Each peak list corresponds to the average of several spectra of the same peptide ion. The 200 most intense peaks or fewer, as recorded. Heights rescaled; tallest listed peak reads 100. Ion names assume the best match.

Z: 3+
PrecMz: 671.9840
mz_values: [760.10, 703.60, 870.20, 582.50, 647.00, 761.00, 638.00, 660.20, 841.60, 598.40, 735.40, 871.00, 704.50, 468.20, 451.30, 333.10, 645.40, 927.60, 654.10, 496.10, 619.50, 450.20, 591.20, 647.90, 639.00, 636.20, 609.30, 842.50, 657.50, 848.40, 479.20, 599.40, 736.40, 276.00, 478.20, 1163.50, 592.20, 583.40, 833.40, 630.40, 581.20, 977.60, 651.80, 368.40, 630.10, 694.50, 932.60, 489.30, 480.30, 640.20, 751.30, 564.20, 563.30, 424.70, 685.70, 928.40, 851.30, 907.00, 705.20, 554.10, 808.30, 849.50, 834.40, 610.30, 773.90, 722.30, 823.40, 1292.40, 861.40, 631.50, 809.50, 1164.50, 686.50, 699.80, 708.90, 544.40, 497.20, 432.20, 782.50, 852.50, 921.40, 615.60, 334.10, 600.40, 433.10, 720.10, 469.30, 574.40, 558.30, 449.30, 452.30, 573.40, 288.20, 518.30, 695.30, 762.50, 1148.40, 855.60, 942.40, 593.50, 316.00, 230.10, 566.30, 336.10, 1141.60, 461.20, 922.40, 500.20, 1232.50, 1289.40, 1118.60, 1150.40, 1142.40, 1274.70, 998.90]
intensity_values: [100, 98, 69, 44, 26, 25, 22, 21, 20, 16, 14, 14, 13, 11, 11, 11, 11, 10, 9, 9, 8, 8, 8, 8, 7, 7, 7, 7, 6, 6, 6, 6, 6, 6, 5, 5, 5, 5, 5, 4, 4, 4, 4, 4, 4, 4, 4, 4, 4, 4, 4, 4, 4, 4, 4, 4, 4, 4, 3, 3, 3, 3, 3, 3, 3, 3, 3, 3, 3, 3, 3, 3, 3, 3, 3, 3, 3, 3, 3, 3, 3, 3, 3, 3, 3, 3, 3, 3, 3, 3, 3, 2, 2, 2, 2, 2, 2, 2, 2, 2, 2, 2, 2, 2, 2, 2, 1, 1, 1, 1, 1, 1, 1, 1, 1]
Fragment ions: 288.20: y2 | 451.30: y3 | 598.40: y4 | 735.40: y5 | 848.40: y6 | 977.60: y7 | 1163.50: y9 | 582.50: y9^2+ | 647.00: y10^2+ | 703.60: y11^2+ | 760.10: y12^2+ | 841.60: y13^2+ | 870.20: y14^2+ | 927.60: y15^2+ | 276.00: b2 | 333.10: b3 | 496.10: b4 | 609.30: b5 | 722.30: b6 | 851.30: b7 | 708.90: b12^2+ | 638.00: y10-18^2+ | 478.20: b4-18 | 591.20: b5-18 | 833.40: b7-18 | 468.20: a4 | 452.30: y3 isotope | 497.20: b4 isotope | 599.40: y4 isotope | 610.30: b5 isotope | 736.40: y5 isotope | 834.40: b7-18 isotope | 849.50: y6 isotope | 1164.50: y9 isotope
Leading candidate: C[Carbamidomethyl]DGYILEGEELHFYLR [0.99]
Molecular formula: C91H132N22O28S

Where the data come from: Sample origin: Schizosaccharomyces pombe. The spectra were recorded with CID fragmentation. Fragment masses are of low resolution, good to about 0.5 m/z.